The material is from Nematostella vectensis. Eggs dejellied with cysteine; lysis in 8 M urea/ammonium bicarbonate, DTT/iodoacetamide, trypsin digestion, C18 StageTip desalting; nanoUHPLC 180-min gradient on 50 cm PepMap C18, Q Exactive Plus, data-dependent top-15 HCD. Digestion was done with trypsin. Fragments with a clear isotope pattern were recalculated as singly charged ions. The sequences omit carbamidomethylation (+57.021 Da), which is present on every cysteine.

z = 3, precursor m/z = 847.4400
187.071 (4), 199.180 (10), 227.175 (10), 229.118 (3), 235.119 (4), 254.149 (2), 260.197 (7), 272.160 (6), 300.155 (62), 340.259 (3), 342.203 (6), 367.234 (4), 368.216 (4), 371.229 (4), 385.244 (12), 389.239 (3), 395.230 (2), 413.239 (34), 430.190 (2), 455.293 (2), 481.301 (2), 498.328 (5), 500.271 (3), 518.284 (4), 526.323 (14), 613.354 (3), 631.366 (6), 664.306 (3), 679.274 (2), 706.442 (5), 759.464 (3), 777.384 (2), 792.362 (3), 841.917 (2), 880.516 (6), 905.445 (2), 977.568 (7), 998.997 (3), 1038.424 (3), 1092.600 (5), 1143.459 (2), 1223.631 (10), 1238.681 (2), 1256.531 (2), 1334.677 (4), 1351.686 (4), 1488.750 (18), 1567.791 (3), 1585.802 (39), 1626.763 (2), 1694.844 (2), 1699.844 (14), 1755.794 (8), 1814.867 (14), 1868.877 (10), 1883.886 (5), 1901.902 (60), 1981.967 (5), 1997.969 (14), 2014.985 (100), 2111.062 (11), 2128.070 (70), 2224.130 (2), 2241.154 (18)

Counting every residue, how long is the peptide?
Length: 22 residues.

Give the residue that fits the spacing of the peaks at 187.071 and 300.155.
A residue mass of 113.084, that of leucine or isoleucine (L/I), matches the observed gap of 113.084.

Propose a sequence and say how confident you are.
ADLLIISDNPHQMDAFKLEEIK [99%]

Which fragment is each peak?
y2+: 260.197
y3+: 389.239
y4+: 518.284
y5+: 631.366
y6+: 759.464
y8+: 977.568
y9+: 1092.600
y10+: 1223.631
y11+: 1351.686
y12+: 1488.750
y13+: 1585.802
y14+: 1699.844
y15+: 1814.867
y16+: 1901.902
y17+: 2014.985
y18+: 2128.070
y19+: 2241.154
b2+: 187.071
b3+: 300.155
b4+: 413.239
b5+: 526.323
y3-H2O+: 371.229
y4-H2O+: 500.271
y5-H2O+: 613.354
y13-H2O+: 1567.791
y14-NH3++: 841.917
y16-H2O+: 1883.886
y17-NH3+: 1997.969
y17-H2O++: 998.997
y18-NH3+: 2111.062
y19-NH3+: 2224.130
b4-H2O+: 395.230
a3+: 272.160
a4+: 385.244
a5+: 498.328
int LL-CO: 199.180
int LL: 227.175
int DL: 229.118
int PH: 235.119
int LLI: 340.259
int DLL: 342.203
int ISDN: 430.190

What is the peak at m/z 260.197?
The peak at m/z 260.197 comes from y2+, that is, the last 2 residues (IK), charge 1+.

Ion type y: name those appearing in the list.
y2, y3, y4, y5, y6, y8, y9, y10, y11, y12, y13, y14, y15, y16, y17, y18 and y19.

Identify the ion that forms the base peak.
The peak at m/z 2014.985 belongs to y17+, i.e. the last 17 residues (ISDNPHQMDAFKLEEIK), charge 1+.

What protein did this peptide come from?
Amidohydrolase 3 domain-containing protein (NEMVEDRAFT_v1g202708, A7RVE1), residues 521 to 542 (not unique: other genes encoding it, 2).